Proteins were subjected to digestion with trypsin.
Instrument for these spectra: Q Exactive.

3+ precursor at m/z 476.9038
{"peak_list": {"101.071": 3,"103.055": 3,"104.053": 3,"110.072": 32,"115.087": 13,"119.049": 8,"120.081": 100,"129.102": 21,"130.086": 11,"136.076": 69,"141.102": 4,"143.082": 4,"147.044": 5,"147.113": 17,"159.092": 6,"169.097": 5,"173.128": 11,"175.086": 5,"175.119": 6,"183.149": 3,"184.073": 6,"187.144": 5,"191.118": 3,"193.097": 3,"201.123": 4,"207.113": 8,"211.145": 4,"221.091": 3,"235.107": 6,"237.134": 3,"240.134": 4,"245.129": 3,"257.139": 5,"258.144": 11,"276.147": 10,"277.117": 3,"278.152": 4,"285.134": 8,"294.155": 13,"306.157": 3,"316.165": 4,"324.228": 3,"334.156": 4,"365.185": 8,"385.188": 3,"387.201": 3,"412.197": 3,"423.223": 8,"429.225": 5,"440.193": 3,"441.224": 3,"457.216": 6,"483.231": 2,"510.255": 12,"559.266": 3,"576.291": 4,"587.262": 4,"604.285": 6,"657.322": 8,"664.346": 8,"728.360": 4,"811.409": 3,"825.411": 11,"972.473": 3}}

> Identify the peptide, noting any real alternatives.
YGVHFPAFSFEK - very strong, 99%

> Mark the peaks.
imm. H 110.072
imm. F 120.081
y1-H2O 129.102
y1-NH3 130.086
imm. Y 136.076
internal PA-CO 141.102
y1 147.113
internal PA 169.097
a2 193.097
internal FS-CO 207.113
b2 221.091
internal FS 235.107
internal VH 237.134
internal FP 245.129
internal HF-CO 257.139
y2-H2O 258.144
internal FE 277.117
internal HF 285.134
internal GVH 294.155
internal FPA 316.165
y3 423.223
a4 429.225
internal GVHF 441.224
b4 457.216
y4 510.255
a5 576.291
b5 604.285
y5 657.322
y6 728.360
y7 825.411
y8 972.473

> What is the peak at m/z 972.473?
The peak at m/z 972.473 belongs to y8, i.e. the last 8 residues (FPAFSFEK), charge 1+.